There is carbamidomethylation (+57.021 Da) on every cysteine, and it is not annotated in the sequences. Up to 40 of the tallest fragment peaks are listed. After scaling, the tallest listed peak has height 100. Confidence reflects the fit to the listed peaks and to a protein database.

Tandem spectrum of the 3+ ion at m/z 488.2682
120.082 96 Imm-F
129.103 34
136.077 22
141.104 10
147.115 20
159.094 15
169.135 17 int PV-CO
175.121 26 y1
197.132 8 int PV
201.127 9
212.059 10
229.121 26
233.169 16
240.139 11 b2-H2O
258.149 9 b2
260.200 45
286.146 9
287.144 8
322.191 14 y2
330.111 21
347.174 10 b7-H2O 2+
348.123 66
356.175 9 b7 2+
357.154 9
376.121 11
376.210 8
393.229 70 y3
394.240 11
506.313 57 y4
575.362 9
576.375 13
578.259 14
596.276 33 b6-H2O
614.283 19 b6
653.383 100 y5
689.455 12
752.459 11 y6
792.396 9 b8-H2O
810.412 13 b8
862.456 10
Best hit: EKPDGSPVFIAFR (prob. 99%)
Mods: none
Precursor error: +14.4 ppm
Matched intensity: 56%
Cleavages seen: 8 of 12
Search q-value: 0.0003
Protein: CD166 antigen (ALCAM, Q13740)
Neutral mass: 1461.783 Da
Stretches of unproven order: E1-K2, P3-S6

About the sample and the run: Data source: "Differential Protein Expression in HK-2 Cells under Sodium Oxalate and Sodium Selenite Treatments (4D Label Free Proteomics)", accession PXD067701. The biological material was derived from Homo sapiens. Experimental condition: strain: HK-2; material: cells; treatment: sodium oxalate. The proteins underwent trypsin digestion. Note that the data were acquired on Q Exactive with HCD fragmentation.